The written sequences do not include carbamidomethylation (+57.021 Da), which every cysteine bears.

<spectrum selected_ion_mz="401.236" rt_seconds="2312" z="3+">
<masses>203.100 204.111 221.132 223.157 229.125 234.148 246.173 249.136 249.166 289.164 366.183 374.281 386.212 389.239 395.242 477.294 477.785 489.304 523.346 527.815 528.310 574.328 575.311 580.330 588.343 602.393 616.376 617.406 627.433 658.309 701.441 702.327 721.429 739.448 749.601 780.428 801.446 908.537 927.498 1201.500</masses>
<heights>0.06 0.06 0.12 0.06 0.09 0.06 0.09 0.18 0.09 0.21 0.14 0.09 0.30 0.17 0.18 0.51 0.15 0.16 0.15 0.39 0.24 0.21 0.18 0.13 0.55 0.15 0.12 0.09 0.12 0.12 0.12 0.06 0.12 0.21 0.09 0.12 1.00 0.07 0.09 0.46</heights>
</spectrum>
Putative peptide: FTTLHLDVKK
Probability correct: 99%
Monoisotopic mass: 1200.6867 Da
Explained intensity: 25%
Cleavages seen: 7 of 9
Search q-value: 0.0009
Observed mass: 1200.686 Da
Stretches of unproven order: T3-L4
Peak identities: {"a2": 221.132, "y3": 374.281, "y8 2+": 477.294, "y4": 489.304, "y9 2+": 527.815, "y5": 602.393, "y6-H2O": 721.429, "y6": 739.448, "b8": 927.498}

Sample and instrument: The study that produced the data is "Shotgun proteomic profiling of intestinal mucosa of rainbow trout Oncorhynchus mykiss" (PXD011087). organism=Oncorhynchus mykiss. Recorded for this sample: material: posterior intestinal mucosa; treatment: Yersinia ruckeri biotype 1 (CSF007-82) bath exposure; time: 3 days post exposure; extract: FASP tryptic digest. Proteins were digested with trypsin. Note that the instrument was TripleTOF 5600.